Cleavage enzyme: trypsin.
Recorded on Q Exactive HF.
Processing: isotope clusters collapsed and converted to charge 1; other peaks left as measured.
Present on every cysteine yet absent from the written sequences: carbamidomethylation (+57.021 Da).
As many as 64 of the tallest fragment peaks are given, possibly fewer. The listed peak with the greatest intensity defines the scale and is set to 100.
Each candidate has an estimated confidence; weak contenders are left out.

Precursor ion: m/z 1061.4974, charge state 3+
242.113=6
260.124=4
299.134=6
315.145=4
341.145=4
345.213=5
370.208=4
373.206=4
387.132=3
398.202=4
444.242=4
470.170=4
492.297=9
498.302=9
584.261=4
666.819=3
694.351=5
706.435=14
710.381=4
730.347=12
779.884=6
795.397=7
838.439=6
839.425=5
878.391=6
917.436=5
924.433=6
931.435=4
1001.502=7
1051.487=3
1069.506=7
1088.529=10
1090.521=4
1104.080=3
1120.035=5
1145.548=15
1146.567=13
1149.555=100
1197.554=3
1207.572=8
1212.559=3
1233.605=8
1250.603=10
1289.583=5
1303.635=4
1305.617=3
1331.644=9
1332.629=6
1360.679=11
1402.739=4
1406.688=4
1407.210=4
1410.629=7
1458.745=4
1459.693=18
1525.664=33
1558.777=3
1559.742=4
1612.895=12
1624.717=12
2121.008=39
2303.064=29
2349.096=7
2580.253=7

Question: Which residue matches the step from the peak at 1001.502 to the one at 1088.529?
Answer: Gap: 87.027 | Match: serine (S) | Residue mass: 87.032

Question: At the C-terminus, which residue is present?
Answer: The residue is arginine (R).

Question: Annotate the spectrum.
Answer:
  492.297 y4
  694.351 y6 +SD
  795.397 y7 +T
  398.202 y7^2
  924.433 y8 +E
  1149.555 y10 +PQ
  1250.603 y11 +T
  1410.629 y12 +C
  1525.664 y13 +D
  1624.717 y14 +V
  498.302 b4
  710.381 b6 +PD
  838.439 b7 +Q
  1001.502 b8 +Y
  1088.529 b9 +S
  1145.548 b10 +G
  1331.644 b11 +W
  1459.693 b12 +Q
  730.347 b12^2
  1558.777 b13 +V
  779.884 b13^2
  917.436 y16-18^2
  1303.635 a11
  315.145 WQ internal
  341.145 PDQ internal

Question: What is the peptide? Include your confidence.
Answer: RLDLPDQYSGWQVVDCTPQETSDGLFR
Assignment confidence: 0.99

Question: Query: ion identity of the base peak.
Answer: Ion: y10. m/z: 1149.555. Corresponds to the last 10 residues (PQETSDGLFR), charge 1+.

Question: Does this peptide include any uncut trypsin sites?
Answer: 1 missed, following R1.